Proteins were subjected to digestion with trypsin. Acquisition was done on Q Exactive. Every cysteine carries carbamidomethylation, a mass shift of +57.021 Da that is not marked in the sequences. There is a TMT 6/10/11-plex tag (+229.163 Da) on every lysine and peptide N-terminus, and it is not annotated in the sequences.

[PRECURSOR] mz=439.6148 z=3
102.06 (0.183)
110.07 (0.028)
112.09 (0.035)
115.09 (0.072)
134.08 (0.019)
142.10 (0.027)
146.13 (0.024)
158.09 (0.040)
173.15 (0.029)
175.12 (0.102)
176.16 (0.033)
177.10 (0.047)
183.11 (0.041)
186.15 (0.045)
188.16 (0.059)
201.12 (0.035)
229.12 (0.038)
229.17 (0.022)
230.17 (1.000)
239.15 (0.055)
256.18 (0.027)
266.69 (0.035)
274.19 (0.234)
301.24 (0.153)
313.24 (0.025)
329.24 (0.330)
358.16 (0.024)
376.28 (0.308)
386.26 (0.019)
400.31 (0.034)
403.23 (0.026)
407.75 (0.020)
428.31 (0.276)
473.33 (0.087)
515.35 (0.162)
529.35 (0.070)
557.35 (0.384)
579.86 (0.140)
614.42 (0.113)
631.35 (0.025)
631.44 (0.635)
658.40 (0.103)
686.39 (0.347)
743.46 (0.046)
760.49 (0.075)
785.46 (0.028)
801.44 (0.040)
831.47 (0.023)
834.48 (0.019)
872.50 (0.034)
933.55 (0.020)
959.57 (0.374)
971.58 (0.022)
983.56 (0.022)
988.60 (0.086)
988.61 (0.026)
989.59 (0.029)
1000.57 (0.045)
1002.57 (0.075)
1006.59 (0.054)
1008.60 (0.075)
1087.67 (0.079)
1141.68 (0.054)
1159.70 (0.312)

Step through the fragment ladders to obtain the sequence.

The precursor m/z of 439.6148 at charge 3+ translates to a neutral mass of 1315.823 Da.

Series: y; read from: C-terminus; start: water plus a proton (19.018):
y1 376.28: +357.26 = K(+229.16)
y3 631.44: +255.16 = a gap that could be R + V
y4 760.49: +129.05 = E
y6 988.60: +228.11 = a gap that could be D + L/I, or E + V, or M + P
From the last y ion to the whole peptide (MH+): 328.23 = V with the terminal +229.16

The b series is read from the N-terminus and starts from a proton (1.007):
b1 329.24: +328.23 = V with the terminal +229.16
b2 428.31: +99.07 = V
b3 557.35: +129.04 = E
b4 686.39: +129.04 = E
b5 785.46: +99.07 = V
Difference between MH+ less water and the last b ion: 513.36 = a gap that could be K(+229.16) + R

b 785.46 plus y 376.28 differs from the neutral mass plus two protons by 156.10 = R

The match is VVEEVRK (calculated mass 1315.823 Da).

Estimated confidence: 99%
Ion assignments:
- 102.06: imm(E)
- 112.09: imm(R-NH3)
- 201.12: internal VE-CO
- 229.12: internal VE
- 230.17: tag ion
- 256.18: internal VR
- 266.69: y2(2+)
- 301.24: a1
- 329.24: b1
- 358.16: internal VEE
- 376.28: y1
- 400.31: a2
- 428.31: b2
- 515.35: y2-NH3
- 529.35: a3
- 557.35: b3
- 614.42: y3-NH3
- 631.44: y3
- 658.40: a4
- 686.39: b4
- 743.46: y4-NH3
- 760.49: y4
- 785.46: b5
- 872.50: y5-NH3
- 988.60: y6